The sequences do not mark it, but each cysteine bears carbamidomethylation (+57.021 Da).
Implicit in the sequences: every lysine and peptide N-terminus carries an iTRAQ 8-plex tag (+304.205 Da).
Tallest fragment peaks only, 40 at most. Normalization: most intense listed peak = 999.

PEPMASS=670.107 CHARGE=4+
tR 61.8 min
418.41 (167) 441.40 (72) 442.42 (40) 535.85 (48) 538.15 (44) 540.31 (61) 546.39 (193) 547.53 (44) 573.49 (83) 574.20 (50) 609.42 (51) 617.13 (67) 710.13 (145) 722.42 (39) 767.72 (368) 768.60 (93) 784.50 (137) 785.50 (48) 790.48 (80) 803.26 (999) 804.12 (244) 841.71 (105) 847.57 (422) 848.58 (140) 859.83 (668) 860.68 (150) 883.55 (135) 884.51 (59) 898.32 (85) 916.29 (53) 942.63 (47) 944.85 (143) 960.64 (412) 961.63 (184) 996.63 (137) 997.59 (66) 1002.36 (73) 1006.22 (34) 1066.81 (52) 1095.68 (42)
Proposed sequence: LQEDGLLADVSHVIVDEVHER
How sure: 99%
Runners-up: none found
Modifications: only the fixed ones; Chemical formula: C109[13C]7H189N32[15N]O39; Monoisotopic mass: 2676.4026 Da; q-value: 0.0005; Protein match: ATP-dependent RNA helicase DHX29 (Dhx29, D3ZHW0); Precursor neutral mass: 2676.399 Da; Stretches of unproven order: V10-S11, D16-E17, H19-R21
Explained peaks:
| m/z | ion |
|---|---|
| 418.41 | b(1) |
| 441.40 | y(3) |
| 540.31 | y(4) |
| 546.39 | b(2) |
| 547.53 | b(2)+i |
| 617.13 | y(10)^2 |
| 710.13 | y(12)^2 |
| 767.72 | y(13)^2 |
| 784.50 | y(6) |
| 785.50 | y(6)+i |
| 790.48 | b(4) |
| 803.26 | y(14)^2 |
| 841.71 | b(13)^2 |
| 847.57 | b(5) |
| 848.58 | b(5)+i |
| 859.83 | y(15)^2 |
| 883.55 | y(7) |
| 884.51 | y(7)+i |
| 898.32 | b(14)^2 |
| 916.29 | y(16)^2 |
| 942.63 | b(6)-H2O |
| 944.85 | y(17)^2 |
| 960.64 | b(6) |
| 961.63 | b(6)+i |
| 996.63 | y(8) |
| 997.59 | y(8)+i |
| 1002.36 | y(18)^2 |
| 1066.81 | y(19)^2 |
| 1095.68 | y(9) |

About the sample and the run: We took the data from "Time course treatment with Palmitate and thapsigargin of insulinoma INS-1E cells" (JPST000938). The specimen is from Rattus rattus. The sample was digested using trypsin. MS2 spectra: CID, acquired on LTQ Orbitrap Velos. Fragment m/z values are accurate only to about 0.5.